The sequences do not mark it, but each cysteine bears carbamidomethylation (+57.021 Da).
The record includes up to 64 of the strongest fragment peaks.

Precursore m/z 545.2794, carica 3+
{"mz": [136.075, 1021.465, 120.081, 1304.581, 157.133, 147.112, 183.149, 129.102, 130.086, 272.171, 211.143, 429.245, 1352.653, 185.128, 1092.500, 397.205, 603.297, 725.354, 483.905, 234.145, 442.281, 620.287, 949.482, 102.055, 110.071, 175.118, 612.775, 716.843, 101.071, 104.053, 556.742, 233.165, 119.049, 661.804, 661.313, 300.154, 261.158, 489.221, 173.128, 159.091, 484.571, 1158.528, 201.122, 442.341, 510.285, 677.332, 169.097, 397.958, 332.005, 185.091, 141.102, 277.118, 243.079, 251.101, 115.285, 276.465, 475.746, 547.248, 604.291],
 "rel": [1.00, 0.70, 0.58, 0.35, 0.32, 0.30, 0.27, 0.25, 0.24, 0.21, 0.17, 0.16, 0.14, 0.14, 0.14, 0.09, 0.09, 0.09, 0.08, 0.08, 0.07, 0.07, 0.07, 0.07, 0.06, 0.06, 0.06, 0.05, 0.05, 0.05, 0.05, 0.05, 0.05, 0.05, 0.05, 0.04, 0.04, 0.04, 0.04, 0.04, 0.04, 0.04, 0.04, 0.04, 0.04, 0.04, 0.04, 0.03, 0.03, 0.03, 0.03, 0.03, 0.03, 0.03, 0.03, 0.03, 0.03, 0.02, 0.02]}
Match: LAPLFTIAQPDPANK plus a calcium ion in place of two protons (+37.947 Da), site not determined (confidence 90%)
Source protein: Lipoprotein (HMPREF9195_01444, A0AA87NQL0)
Peak labels:
147.112 y1
261.158 y2
429.245 y4
1092.500 y10
620.287 y11++
1352.653 y12
725.354 y13++
483.905 y13+++
185.128 b2
129.102 y1-H2O
130.086 y1-NH3
716.843 y13-NH3++
157.133 a2
101.071 imm. Q
120.081 imm. F

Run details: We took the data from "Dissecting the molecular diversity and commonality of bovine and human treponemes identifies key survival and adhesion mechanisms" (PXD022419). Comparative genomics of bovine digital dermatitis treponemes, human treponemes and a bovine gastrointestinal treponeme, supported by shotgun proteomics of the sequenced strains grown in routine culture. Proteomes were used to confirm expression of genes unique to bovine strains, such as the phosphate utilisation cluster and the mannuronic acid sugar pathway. Recorded for this sample: material: cell pellet. Proteins were subjected to digestion with trypsin. Instrument used: Q Exactive.